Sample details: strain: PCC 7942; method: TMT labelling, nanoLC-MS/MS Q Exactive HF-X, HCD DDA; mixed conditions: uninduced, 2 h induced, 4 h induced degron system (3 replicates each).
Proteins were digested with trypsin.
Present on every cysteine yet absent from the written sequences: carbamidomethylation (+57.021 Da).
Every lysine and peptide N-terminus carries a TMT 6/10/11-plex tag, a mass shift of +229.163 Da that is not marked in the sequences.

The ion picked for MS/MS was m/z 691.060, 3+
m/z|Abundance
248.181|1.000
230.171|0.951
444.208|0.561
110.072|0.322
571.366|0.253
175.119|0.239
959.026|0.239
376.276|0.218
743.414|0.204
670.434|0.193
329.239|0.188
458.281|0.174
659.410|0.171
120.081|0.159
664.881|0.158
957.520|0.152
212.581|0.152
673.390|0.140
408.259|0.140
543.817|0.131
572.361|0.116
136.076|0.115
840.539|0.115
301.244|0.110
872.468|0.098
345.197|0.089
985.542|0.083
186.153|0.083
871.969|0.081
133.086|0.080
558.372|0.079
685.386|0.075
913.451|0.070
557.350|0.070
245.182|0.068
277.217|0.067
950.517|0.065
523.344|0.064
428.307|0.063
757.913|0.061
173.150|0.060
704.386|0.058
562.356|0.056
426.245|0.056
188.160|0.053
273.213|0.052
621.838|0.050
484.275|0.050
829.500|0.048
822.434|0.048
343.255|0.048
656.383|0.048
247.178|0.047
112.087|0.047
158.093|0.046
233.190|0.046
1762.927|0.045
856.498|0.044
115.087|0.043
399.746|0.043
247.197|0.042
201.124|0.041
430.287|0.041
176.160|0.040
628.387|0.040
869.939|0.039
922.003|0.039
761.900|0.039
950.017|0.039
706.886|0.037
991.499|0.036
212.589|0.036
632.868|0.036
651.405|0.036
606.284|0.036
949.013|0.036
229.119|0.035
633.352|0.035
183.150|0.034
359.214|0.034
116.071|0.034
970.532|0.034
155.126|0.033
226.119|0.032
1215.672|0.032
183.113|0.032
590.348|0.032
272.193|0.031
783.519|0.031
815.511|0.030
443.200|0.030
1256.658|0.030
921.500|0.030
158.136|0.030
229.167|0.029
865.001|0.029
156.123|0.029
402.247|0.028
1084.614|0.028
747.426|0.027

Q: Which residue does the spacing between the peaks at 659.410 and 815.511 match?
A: With a residue mass of 156.101, arginine (R) matches the gap of 156.101.

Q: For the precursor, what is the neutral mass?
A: 2070.158 Da, obtained as 3 × (m/z − 1.00728).

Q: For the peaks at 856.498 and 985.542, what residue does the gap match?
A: Here the gap is 129.044, a match for glutamate (E) with its residue mass of 129.043.

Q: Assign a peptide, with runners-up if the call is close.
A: VVEADLEVGDRPWK
Chance of being right: 99%

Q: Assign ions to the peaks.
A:
| m/z | ion |
|---|---|
| 376.28 | y1 +K |
| 562.36 | y2 +W |
| 659.41 | y3 +P |
| 815.51 | y4 +R |
| 408.26 | y4^2 |
| 543.82 | y7^2 +VGD |
| 1215.67 | y8 +E |
| 664.88 | y9^2 +L |
| 757.91 | y11^2 +AD |
| 822.43 | y12^2 +E |
| 871.97 | y13^2 +V |
| 329.24 | b1 +V |
| 428.31 | b2 +V |
| 557.35 | b3 +E |
| 628.39 | b4 +A |
| 743.41 | b5 +D |
| 856.50 | b6 +L |
| 985.54 | b7 +E |
| 1084.61 | b8 +V |
| 1256.66 | b10 +GD |
| 706.89 | b11^2 +R |
| 399.75 | y4-NH3^2 |
| 970.53 | y6-NH3 |
| 301.24 | a1 |
| 685.39 | prec-NH3^3 |
| 112.09 | imm. R-NH3 |
| 230.17 | tag ion |
| 872.47 | y13^2 13C |

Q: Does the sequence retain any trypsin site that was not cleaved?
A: None were missed.

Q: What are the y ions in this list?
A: y1, y2, y3, y4, y7, y8, y9, y11, y12 and y13.

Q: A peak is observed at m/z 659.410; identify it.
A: Ion y3 is the peak at m/z 659.410: the last 3 residues (PWK), charge 1+.

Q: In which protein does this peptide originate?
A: Diaminopimelate epimerase (dapF, Q31LW2), residues 141 to 154.